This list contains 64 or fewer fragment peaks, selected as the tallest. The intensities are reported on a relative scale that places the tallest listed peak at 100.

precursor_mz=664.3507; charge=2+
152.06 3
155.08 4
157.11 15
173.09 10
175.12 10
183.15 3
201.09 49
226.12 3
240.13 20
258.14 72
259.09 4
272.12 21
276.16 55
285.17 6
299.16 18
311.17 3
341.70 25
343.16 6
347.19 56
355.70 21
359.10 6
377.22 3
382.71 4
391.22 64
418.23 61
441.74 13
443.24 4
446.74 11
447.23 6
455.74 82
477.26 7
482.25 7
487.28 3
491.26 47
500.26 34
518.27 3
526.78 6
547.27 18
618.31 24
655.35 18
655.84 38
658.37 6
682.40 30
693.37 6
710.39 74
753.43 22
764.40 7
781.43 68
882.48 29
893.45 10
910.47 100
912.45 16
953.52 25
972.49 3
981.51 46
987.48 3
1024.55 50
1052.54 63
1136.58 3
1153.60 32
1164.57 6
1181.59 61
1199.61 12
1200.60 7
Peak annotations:
  155.08 internal GP
  173.09 internal AE-CO
  201.09 internal AE
  258.14 y(2)-H2O+
  272.12 internal AEA
  276.16 y(2)+
  285.17 b(2)+
  299.16 b(6)++
  343.16 internal AEAA
  347.19 y(3)+
  355.70 b(7)++
  382.71 b(8)-NH3++
  391.22 b(8)++
  418.23 y(4)+
  443.24 b(4)+
  446.74 b(9)-H2O++
  447.23 b(9)-NH3++
  455.74 b(9)++
  491.26 b(10)++
  500.26 b(5)+
  518.27 b(11)-NH3++
  526.78 b(11)++
  547.27 y(5)+
  618.31 y(6)+
  655.35 precursor-H2O++
  655.84 precursor-NH3++
  682.40 a(7)+
  693.37 b(7)-NH3+
  710.39 b(7)+
  753.43 a(8)+
  764.40 b(8)-NH3+
  781.43 b(8)+
  882.48 a(9)+
  893.45 b(9)-NH3+
  910.47 b(9)+
  953.52 a(10)+
  981.51 b(10)+
  1024.55 a(11)+
  1052.54 b(11)+
  1153.60 a(12)+
  1164.57 b(12)-NH3+
  1181.59 b(12)+
Best match: RQASGPIAEAAEK - secure
Modifications: none
Elemental formula: C55H94N18O20
Mass error: -1.8 ppm
Cleavages seen: 10 of 12
Taxon: Ruegeria pomeroyi
Observed mass: 1326.687 Da

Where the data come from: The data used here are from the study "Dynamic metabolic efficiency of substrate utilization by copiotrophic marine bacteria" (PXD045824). Species in the dataset: Alteromonas macleodii and Ruegeria pomeroyi DSS-3. Recorded for this sample: strain: DSS-3; material: cells; medium: acetate. The protein sample was treated with trypsin for digestion. Acquisition was done on Orbitrap Fusion.